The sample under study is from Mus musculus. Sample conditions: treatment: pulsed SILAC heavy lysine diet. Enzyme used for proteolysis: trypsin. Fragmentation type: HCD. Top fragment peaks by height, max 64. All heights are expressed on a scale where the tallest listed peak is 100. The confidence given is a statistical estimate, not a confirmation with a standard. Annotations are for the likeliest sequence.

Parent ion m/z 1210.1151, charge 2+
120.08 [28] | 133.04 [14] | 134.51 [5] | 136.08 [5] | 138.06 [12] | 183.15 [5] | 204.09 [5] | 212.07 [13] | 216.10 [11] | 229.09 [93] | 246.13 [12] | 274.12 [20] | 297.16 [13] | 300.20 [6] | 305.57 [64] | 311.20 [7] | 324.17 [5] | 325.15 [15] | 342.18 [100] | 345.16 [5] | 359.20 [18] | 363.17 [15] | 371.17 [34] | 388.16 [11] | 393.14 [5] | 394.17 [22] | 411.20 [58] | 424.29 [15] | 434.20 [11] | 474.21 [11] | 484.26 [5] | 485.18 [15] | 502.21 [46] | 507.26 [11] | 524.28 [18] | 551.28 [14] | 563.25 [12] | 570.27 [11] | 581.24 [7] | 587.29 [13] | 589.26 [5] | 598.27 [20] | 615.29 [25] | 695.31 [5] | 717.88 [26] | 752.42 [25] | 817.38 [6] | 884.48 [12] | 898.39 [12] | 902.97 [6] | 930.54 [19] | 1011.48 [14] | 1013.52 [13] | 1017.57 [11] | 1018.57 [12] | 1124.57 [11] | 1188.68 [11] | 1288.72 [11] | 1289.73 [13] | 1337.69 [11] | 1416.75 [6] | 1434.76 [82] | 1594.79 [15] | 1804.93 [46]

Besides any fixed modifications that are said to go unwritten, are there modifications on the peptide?
Yes, the following: carbamidomethylation on C4, carbamidomethylation on C8 and a heavy SILAC label on K21.

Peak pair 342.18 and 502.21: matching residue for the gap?
Gap of 160.03 observed, consistent with residue mass 160.03 for cysteine (C) with carbamidomethylation.

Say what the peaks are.
* 311.20 = y3 +GTK[+6.0201]
* 424.29 = y4 +L
* 884.48 = y8
* 1013.52 = y9 +E
* 1434.76 = y13
* 717.88 = y13(2+)
* 1594.79 = y14 +C[+57.0215]
* 1804.93 = y16 +PI
* 902.97 = y16(2+)
* 229.09 = b2 +NN
* 342.18 = b3 +L
* 502.21 = b4 +C[+57.0215]
* 615.29 = b5 +L
* 1416.75 = y13-18
* 212.07 = b2-17
* 324.17 = b3-18
* 325.15 = b3-17
* 485.18 = b4-17
* 598.27 = b5-17
* 695.31 = b6-17
* 474.21 = a4
* 587.29 = a5
* 246.13 = LC[+57.0215]-28 internal
* 274.12 = LC[+57.0215] internal
* 371.17 = C[+57.0215]LP internal
* 388.16 = NLC[+57.0215] internal
* 484.26 = LC[+57.0215]LP internal
* 551.28 = PPNIE internal
* 133.04 = immonium C(cam)

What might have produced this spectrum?
1) NNLC[+57.0215]LPIC[+57.0215]PPNIESMEILGTK[+6.0201] - firm

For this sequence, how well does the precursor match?
The error is +4.3 ppm, given a calculated m/z of 1210.1099.